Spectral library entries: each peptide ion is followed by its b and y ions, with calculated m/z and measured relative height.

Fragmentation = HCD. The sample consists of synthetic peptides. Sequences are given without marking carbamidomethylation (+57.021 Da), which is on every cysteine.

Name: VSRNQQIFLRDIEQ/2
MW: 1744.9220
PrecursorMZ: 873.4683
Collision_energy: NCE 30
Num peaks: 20
147.076 280 y1
276.119 70 y2
343.209 80 b3
457.252 40 b4
487.264 40 b8++
585.310 40 b5
621.857 150 b10++
660.331 70 y5
679.370 999 b11++
713.369 90 b6
773.415 60 y6
780.418 40 y12++
800.434 819 b13++
826.453 120 b7
920.484 160 y7
973.521 80 b8
1033.568 70 y8
1086.605 50 b9
1161.626 60 y9
1403.728 110 y11

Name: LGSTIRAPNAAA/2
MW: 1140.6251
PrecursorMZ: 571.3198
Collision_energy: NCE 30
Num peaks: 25
161.092 500 y2
171.113 350 b2
232.129 80 y3
258.145 130 b3
359.193 50 b4
392.227 30 y8++
398.737 40 b8++
443.225 140 y5
455.759 390 b9++
486.267 40 y10++
491.277 999 b10++
514.262 100 y6
514.778 30 y11++
526.796 330 b11++
628.378 230 b6
670.363 330 y7
699.415 300 b7
783.447 210 y8
796.468 50 b8
884.495 210 y9
910.510 320 b9
971.527 260 y10
981.548 569 b10
1028.548 340 y11
1052.585 40 b11

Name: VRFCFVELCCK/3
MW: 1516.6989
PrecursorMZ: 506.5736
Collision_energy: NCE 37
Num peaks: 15
147.113 114 y1
256.177 190 b2
282.142 101 b4++
290.633 25 y4++
307.143 835 y2
355.676 25 b5++
403.245 152 b3
467.174 797 y3
563.276 999 b4
580.258 417 y4
709.301 544 y5
710.344 759 b5
808.369 101 y6
809.413 126 b6
938.455 101 b7

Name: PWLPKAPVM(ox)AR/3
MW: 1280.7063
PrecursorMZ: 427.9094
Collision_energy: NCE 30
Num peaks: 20
175.119 240 y1
246.156 70 y2
284.139 809 b2
295.160 719 y5++
311.689 20 b5++
330.679 80 y6++
347.208 130 b6++
393.191 220 y3
394.726 160 y7++
397.223 340 b3
443.252 829 y8++
492.260 230 y4
494.276 110 b4
499.794 250 y9++
589.313 999 y5
592.834 110 y10++
660.350 470 y6
693.408 80 b6
788.445 170 y7
885.497 240 y8

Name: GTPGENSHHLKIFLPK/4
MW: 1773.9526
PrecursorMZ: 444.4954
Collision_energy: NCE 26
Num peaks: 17
147.113 30 y1
159.076 150 b2
244.166 160 y2
309.205 10 y5++
357.250 30 y3
498.324 70 y8++
504.318 40 y4
507.284 100 y13+++
539.635 999 y14+++
566.853 20 y9++
610.369 20 y10++
617.402 30 y5
667.391 30 y11++
731.912 30 y12++
745.497 30 y6
760.423 140 y13++
858.581 30 y7

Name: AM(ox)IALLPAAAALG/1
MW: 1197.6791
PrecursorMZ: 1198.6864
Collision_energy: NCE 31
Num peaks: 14
189.123 20 y2
219.080 160 b2
332.164 390 b3
402.235 20 y5
403.201 609 b4
516.285 999 b5
570.325 480 y7
629.369 330 b6
683.409 70 y8
726.422 30 b7
797.459 30 b8
868.496 70 b9
939.533 60 b10
1010.570 80 b11

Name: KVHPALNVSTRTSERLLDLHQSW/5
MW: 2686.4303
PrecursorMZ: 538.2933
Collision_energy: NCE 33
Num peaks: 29
183.118 60 b3++
205.097 999 y1
228.171 70 b2
231.645 110 b4++
267.163 220 b5++
292.129 879 y2
323.705 70 b6++
365.230 859 b3
380.727 60 b7++
420.188 110 y3
462.282 40 b4
533.319 180 b5
557.247 50 y4
581.304 80 y14+++
584.317 170 y9++
610.315 130 y15+++
643.338 110 y16+++
670.331 90 y5
673.376 330 b18+++
681.352 340 y17+++
692.354 70 y11++
711.071 180 b19+++
719.047 260 y18+++
742.726 120 y19+++
742.878 30 y12++
756.757 70 b20+++
760.446 50 b7
775.077 100 y20+++
828.454 200 b22+++

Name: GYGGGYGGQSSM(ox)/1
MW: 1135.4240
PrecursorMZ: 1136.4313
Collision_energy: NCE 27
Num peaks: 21
166.053 150 y1
221.092 40 b2
253.085 360 y2
278.114 50 b3
335.135 130 b4
340.117 490 y3
392.156 160 b5
468.176 300 y4
525.197 440 y5
555.220 230 b6
582.219 999 y6
612.241 120 b7
669.263 140 b8
745.282 410 y7
797.321 539 b9
802.304 350 y8
859.325 280 y9
884.353 380 b10
916.346 769 y10
971.385 220 b11
1079.410 50 y11

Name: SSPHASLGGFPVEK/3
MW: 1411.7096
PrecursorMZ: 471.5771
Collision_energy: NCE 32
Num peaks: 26
147.113 110 y1
175.071 250 b2
205.095 30 b4++
236.642 260 y4++
276.155 240 y2
284.130 20 b6++
310.176 60 y5++
375.224 90 y3
409.183 40 b4
472.277 999 y4
480.220 60 b5
567.252 140 b6
571.304 180 y11++
619.345 80 y5
619.830 230 y12++
663.346 20 y13++
676.366 100 y6
680.336 60 b7
733.388 420 y7
737.358 20 b8
794.379 180 b9
846.472 40 y8
933.504 70 y9
941.448 30 b10
1004.541 140 y10
1141.600 10 y11

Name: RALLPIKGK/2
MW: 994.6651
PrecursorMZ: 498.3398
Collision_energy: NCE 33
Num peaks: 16
147.113 240 y1
204.134 999 y2
228.146 20 b2
276.187 50 b5++
332.229 360 y3
341.230 90 b3
425.287 170 b8++
445.313 20 y4
454.314 789 b4
542.366 120 y5
551.366 90 b5
655.450 10 y6
664.450 879 b6
792.545 759 b7
839.571 20 y8
849.567 100 b8

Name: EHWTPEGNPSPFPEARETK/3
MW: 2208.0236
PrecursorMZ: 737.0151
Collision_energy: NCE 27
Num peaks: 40
147.113 40 y1
227.098 50 b3++
248.160 70 y2
267.109 450 b2
302.674 10 y5++
390.669 20 b6++
415.722 200 y7++
419.180 20 b7++
453.188 270 b3
476.201 120 b8++
489.256 20 y8++
524.728 50 b9++
537.783 300 y9++
554.236 230 b4
568.244 40 b10++
581.299 30 y10++
604.341 80 y5
616.770 20 b11++
629.825 200 y11++
686.846 20 y12++
715.357 70 y13++
733.384 40 y6
779.878 20 y14++
780.331 60 b6
828.405 719 y15++
830.437 579 y7
837.353 60 b7
878.929 290 y16++
951.396 470 b8
971.968 370 y17++
977.505 100 y8
981.442 20 b17++
1040.498 10 y18++
1048.448 20 b9
1074.558 999 y9
1135.480 100 b10
1161.590 60 y10
1258.643 130 y11
1379.601 20 b12
1429.707 20 y13

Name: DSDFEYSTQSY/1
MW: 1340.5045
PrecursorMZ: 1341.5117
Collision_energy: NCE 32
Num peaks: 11
182.081 220 y1
203.066 170 b2
269.113 70 y2
318.093 999 b3
397.172 70 y3
465.162 450 b4
498.219 40 y4
585.251 20 y5
594.204 709 b5
757.268 210 b6
844.300 40 b7

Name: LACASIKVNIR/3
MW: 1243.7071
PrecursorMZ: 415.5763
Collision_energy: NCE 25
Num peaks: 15
175.119 20 y1
185.128 120 b2
315.208 30 y5++
345.159 20 b3
371.750 20 y6++
402.246 40 y3
415.266 80 y7++
450.785 180 y8++
501.314 90 y4
530.800 929 y9++
566.319 999 y10++
629.409 100 y5
742.493 30 y6
829.525 60 y7
900.562 30 y8